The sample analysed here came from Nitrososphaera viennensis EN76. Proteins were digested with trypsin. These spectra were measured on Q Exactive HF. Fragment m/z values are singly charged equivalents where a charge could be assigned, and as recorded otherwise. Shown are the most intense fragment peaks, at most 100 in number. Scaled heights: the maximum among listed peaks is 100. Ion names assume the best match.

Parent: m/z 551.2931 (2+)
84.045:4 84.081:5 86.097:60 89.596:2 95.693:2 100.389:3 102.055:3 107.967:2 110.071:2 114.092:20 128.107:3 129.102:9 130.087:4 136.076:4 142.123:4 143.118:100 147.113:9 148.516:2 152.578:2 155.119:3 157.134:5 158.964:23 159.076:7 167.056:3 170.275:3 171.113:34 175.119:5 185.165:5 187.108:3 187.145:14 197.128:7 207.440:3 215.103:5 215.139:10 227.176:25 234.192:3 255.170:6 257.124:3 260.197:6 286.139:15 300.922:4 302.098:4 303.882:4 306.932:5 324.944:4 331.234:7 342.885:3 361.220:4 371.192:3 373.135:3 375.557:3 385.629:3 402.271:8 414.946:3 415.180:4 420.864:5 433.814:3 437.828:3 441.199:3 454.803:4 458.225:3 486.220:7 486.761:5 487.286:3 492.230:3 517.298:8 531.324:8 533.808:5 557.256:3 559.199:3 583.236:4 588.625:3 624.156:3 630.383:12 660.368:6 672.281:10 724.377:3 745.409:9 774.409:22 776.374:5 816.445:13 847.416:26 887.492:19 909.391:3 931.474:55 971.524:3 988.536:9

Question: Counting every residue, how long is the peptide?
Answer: The peptide has 11 residues.

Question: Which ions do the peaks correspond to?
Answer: 147.113 -> y1+ +K, 260.197 -> y2+ +I, 331.234 -> y3+ +A, 402.271 -> y4+ +A, 517.298 -> y5+ +D, 630.383 -> y6+ +I, 745.409 -> y7+ +D, 816.445 -> y8+ +A, 931.474 -> y9+ +D, 171.113 -> b2+ +AV, 286.139 -> b3+ +D, 129.102 -> y1-H2O+, 130.087 -> y1-NH3+, 143.118 -> a2+, 187.108 -> int. VD-CO, 215.103 -> int. VD, 302.098 -> int. DAD, 371.192 -> int. IDAA, 415.180 -> int. DADI, 84.081 -> imm K-NH3, 86.097 -> imm L/I

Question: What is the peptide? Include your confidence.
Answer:
1. AVDADIDAAIK: confident, 99%

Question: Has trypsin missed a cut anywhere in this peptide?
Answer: None.

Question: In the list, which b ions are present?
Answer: b2 and b3.

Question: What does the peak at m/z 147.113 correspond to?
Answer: For m/z 147.113, the assignment is y1+: the last residue (K), charge 1+.